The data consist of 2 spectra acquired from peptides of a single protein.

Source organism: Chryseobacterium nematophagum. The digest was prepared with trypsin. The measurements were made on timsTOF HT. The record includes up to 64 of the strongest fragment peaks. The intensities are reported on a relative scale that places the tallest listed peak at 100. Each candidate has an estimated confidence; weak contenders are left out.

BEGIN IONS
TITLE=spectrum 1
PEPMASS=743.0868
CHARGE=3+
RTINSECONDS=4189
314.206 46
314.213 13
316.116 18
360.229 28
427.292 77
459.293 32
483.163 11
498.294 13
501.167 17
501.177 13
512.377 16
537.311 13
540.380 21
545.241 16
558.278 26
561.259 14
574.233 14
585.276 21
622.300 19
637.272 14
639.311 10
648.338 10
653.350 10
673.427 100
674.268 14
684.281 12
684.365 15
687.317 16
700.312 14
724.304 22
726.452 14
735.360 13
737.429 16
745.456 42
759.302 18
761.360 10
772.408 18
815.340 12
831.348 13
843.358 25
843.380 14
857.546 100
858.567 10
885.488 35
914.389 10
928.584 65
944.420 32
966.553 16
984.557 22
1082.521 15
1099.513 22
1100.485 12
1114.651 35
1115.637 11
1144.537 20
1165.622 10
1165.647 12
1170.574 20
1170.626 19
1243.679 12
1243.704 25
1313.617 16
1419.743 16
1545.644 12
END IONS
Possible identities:
  SLLIISEEVEGEALATLVVNK (firm)
Explained peaks:
857.546,y8
673.427,y6
427.292,b4
928.584,y9
314.206,b3
885.488,b8
1114.651,y11
459.293,y4
360.229,y3
984.557,b9
540.380,b5
1170.626,b11
316.116,EGE internal
966.553,b9-H2O
726.452,y7-H2O
1243.679,y12

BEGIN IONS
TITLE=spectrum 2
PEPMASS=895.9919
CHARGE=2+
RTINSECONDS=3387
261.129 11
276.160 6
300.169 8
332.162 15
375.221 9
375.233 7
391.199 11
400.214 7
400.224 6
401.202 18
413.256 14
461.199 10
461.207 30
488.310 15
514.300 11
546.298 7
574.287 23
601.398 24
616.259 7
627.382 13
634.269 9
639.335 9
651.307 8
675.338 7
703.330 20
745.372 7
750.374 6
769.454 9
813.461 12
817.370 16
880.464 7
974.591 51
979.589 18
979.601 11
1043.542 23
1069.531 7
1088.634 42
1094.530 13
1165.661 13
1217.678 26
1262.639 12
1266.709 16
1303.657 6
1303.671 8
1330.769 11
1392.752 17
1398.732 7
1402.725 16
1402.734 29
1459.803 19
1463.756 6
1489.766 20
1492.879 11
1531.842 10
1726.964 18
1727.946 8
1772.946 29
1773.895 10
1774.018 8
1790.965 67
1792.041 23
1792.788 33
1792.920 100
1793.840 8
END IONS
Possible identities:
  M[+15.9949]LAELENPYILLVEK (firm)
Explained peaks:
1790.965,parent
974.591,y8
1088.634,y9
461.207,b4
1217.678,y10
601.398,y5
574.287,b5
703.330,b6
1459.803,y12
817.370,b7
332.162,b3
488.310,y4
813.461,y14-H2O++
261.129,b2
1330.769,y11
639.335,b6-CH4SO
375.221,y3
546.298,a5
1398.732,b12-H2O
675.338,a6
1303.657,b11
276.160,y2

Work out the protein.
Chaperonin GroEL (groL, A0A3M7TK91).

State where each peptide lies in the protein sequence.
MLAELENPYILLVEK (211-225), SLLIISEEVEGEALATLVVNK (246-266).

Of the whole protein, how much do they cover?
In residues: 36 of 541, or 7%.